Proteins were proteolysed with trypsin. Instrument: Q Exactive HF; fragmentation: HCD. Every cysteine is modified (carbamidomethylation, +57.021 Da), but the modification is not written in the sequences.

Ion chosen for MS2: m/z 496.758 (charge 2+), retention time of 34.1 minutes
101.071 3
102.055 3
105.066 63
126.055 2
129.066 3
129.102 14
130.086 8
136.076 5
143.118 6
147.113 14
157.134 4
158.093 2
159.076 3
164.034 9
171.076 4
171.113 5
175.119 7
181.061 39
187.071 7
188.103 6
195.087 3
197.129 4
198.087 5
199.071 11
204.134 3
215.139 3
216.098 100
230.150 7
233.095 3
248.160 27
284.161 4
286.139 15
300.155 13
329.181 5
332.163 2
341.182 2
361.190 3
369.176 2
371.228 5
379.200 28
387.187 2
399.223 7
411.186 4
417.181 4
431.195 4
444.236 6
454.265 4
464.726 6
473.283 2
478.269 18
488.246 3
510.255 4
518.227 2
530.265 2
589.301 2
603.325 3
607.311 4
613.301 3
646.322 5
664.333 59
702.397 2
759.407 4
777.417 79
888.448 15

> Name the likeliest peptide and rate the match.
SQLGEVMTK [0.99]

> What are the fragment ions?
imm(Q) = 101.07, imm(E) = 102.06, y1-H2O = 129.10, y1-NH3 = 130.09, LG-CO internal = 143.12, y1 = 147.11, GE-CO internal = 159.08, LG internal = 171.11, GE internal = 187.07, a2 = 188.10, b2-H2O = 198.09, b2-NH3 = 199.07, b2 = 216.10, y2-H2O = 230.15, MT internal = 233.10, y2 = 248.16, GEV internal = 286.14, LGE internal = 300.16, b3 = 329.18, VMT internal = 332.16, y3-H2O = 361.19, b4-NH3 = 369.18, y3 = 379.20, LGEV internal = 399.22, GEVM internal = 417.18, y8-H2O 2+ = 444.24, y4 = 478.27, parent-NH3 2+ = 488.25, y5-H2O = 589.30, y5 = 607.31, y6-H2O = 646.32, y6 = 664.33, y7-H2O = 759.41, y7 = 777.42, y8-NH3 = 888.45

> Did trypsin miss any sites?
It has none.

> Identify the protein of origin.
(thale cress) hypothetical protein (AT9943_LOCUS12050, A0A7G2EPN7, Arabidopsis thaliana), residues 220 to 228 (other genes whose proteins hold it: 3).

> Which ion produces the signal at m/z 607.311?
m/z 607.311 is due to y5, that is, the last 5 residues (EVMTK), charge 1+.